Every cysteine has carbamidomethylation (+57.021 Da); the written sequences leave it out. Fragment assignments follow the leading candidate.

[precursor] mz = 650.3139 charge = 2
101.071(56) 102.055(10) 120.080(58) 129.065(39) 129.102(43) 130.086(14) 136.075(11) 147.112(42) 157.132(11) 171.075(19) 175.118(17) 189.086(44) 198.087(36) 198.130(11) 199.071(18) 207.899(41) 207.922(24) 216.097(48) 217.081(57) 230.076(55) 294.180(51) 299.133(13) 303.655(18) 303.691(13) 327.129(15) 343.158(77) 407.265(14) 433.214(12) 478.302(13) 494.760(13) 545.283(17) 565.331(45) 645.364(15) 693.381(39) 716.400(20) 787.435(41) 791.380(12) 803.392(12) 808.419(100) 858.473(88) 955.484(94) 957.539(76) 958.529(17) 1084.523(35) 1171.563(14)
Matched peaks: {"101.071": "a2", "102.055": "immonium E", "120.080": "immonium F", "129.065": "b2", "129.102": "y1-H2O", "130.086": "y1-NH3", "147.112": "y1", "189.086": "internal SE-CO", "198.087": "b3-H2O", "199.071": "internal SE-H2O", "216.097": "b3", "217.081": "internal SE", "294.180": "y2", "327.129": "b4-H2O", "407.265": "y3", "478.302": "y4", "565.331": "y5", "693.381": "y6", "791.380": "y7-NH3", "808.419": "y7", "955.484": "y8", "1084.523": "y9", "1171.563": "y10"}
Possible peptides:
- GASEFDQSALFK (confidence 0.99)
Chemical formula: C58H86N14O20
Explained intensity: 59%
Backbone bonds with an ion: 10 of 11
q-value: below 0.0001
Measured neutral mass: 1298.613 Da
Residues the ladder does not order: G1-A2
Apparently also in the isolation window: NDIVAAAVLSGNR/2 at m/z 650.36, with y1 175.118, b2 230.076, b3 343.158, y4 433.214, y6 645.364, y7 716.400, y8 787.435, y9 858.473, y10 957.539

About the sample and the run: This sample is of Burkholderia sp. H5.7(2011) origin. Recorded for this sample: strain: SRS-46; genome: SAMN08567954; material: cells; treatment: uranyl nitrate; dose: 1000 µM uranium; time: 1 day; medium: 4 M medium with 0.04% yeast extract. Proteolysis: trypsin. The mass spectrometer used for acquisition was Q Exactive.